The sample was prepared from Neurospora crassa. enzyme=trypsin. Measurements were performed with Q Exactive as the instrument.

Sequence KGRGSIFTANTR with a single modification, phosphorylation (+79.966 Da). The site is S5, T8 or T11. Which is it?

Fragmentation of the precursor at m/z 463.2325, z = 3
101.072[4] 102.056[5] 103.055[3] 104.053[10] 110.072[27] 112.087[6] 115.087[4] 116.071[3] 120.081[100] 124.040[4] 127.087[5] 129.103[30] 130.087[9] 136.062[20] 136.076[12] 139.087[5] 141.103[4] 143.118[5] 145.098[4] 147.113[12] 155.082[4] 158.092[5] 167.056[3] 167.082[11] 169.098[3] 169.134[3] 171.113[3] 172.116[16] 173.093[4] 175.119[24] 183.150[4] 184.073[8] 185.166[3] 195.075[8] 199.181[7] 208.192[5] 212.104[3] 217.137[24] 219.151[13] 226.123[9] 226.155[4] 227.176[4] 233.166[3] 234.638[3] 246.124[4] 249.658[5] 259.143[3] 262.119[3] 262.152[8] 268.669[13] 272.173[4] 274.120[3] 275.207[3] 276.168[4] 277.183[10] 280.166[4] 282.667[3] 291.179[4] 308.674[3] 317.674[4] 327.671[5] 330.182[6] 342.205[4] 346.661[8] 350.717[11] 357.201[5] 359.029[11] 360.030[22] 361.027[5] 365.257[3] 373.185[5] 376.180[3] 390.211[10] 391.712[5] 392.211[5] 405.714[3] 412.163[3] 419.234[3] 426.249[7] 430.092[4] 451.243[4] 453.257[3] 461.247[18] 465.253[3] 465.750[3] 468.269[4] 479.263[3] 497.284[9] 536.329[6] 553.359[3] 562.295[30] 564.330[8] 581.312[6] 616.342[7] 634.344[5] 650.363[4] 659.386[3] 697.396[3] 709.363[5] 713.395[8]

The modified site is S5, giving KGRGS(ph)IFTANTR. Evidence: y5 at 562.295 and y6 at 709.363. Fits S5. Does not fit T8. y3 at 390.211, y4 at 461.247 and y5 at 562.295 can be matched with the modification on S5, but not with it on T11.

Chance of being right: 99%
Peak identities: 112.087 -> imm(R-17); 120.081 -> imm(F); 158.092 -> y1-17; 169.098 -> b2-17; 175.119 -> y1; 234.638 -> b5-98^2+; 259.143 -> y2-17; 276.168 -> y2; 291.179 -> b6-98^2+; 373.185 -> y3-17; 390.211 -> y3; 461.247 -> y4; 468.269 -> b5-98; 562.295 -> y5; 581.312 -> y11-98^2+; 709.363 -> y6